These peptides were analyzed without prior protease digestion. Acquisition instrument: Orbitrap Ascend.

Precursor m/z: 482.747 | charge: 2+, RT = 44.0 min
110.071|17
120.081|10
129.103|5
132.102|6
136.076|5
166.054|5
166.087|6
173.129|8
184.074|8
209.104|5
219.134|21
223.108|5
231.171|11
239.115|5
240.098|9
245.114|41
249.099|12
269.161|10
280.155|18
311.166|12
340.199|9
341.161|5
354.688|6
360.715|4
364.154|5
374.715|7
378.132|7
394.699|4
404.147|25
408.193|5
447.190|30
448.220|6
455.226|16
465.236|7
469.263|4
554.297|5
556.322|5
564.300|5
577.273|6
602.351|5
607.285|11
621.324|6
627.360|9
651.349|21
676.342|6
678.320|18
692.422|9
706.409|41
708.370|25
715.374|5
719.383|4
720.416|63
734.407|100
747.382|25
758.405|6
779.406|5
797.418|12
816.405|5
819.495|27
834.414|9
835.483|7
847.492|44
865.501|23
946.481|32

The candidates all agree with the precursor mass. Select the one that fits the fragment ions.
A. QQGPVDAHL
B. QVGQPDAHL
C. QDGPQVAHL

Best fit: A

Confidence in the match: 99%
Annotation: 708.370 (y7+) | 651.349 (y6+) | 678.320 (b7-H2O+) | 110.071 (immonium H) | 455.226 (y4+) | 607.285 (b6-H2O+) | 269.161 (y2+) | 240.098 (b2-NH3+) | 340.199 (y3+) | 132.102 (y1+) | 354.688 (y7++) | 554.297 (y5+) | 408.193 (b8-H2O++) | 239.115 (b2-H2O+)